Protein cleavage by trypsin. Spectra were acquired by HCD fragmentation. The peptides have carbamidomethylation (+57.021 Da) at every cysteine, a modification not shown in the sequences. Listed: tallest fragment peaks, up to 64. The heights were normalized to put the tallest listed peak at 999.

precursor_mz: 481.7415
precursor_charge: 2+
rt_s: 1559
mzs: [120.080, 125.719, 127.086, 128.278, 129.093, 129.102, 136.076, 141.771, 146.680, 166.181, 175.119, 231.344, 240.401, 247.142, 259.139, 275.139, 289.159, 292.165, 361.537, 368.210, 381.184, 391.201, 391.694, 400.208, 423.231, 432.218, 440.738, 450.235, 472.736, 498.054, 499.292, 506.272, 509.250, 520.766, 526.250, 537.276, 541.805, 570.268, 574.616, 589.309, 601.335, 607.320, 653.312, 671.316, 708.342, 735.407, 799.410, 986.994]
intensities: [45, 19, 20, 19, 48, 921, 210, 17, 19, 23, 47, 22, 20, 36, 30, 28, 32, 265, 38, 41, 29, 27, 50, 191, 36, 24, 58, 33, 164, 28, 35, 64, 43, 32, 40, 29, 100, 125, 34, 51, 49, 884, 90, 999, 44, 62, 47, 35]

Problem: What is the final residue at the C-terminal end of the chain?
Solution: Arginine, symbol R.

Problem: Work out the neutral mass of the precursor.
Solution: (m/z − 1.00728) × 2 = 961.468 Da.

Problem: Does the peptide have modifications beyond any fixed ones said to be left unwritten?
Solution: The answer is yes: oxidation on M4.

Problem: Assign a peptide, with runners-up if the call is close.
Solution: YKTM[Oxidation]FTR
Confidence: 99%
Runners-up: n/a

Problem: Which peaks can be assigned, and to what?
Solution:
120.080 imm F
136.076 imm Y
175.119 y1
259.139 y2-NH3
275.139 b2-NH3
292.165 b2
368.210 y6-CH4SO++
391.201 y6-H2O++
391.694 y6-NH3++
400.208 y6++
423.231 y3
472.736 precursor-H2O++
506.272 y4-CH4SO
570.268 y4
607.320 y5-CH4SO
653.312 y5-H2O
671.316 y5
735.407 y6-CH4SO
799.410 y6